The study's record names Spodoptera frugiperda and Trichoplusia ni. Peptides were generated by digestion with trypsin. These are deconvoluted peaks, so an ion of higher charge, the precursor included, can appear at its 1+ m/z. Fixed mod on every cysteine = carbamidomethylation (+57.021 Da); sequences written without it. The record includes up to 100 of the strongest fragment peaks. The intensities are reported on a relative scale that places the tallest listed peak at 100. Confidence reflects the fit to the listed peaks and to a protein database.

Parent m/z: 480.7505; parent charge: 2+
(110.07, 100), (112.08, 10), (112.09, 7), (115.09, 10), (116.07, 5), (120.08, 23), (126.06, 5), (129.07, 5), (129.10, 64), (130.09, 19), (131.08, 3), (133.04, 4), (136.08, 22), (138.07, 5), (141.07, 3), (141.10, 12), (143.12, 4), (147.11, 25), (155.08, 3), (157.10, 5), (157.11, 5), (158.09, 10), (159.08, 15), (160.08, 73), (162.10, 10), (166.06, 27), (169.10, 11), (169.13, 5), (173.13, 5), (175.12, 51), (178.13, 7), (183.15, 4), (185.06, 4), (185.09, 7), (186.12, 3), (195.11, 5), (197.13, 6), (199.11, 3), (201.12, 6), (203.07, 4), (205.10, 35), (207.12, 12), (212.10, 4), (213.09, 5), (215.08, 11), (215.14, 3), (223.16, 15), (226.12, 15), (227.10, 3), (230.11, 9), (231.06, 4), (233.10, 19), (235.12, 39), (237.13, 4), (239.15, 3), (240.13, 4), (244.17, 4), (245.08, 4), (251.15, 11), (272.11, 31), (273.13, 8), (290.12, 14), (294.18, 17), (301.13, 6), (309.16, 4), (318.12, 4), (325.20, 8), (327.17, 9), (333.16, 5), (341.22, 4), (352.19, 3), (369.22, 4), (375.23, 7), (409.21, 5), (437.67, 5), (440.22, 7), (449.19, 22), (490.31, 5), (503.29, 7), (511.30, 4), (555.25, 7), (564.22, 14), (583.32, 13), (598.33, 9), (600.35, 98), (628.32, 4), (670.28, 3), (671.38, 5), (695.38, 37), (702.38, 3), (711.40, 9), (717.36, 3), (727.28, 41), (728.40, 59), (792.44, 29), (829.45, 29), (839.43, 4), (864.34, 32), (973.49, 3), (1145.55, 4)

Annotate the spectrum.
ion	m/z
y1	175.12
y3	375.23
y4	503.29
y5	600.35
y6	671.38
y7	728.40
y8	829.45
b2	233.10
b3	290.12
y1-H2O	157.11
y1-NH3	158.09
y5-NH3	583.32
b2-H2O	215.08
b3-H2O	272.11
a2	205.10
int(TGA-H2O)	212.10
int(GAP)	226.12
int(TGA)	230.11
int(PQT-H2O)	309.16
int(PQT)	327.17
Imm-R-NH3	112.09

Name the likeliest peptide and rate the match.
MTGAPQTVR
Probability: 99%
Other possibilities: none in contention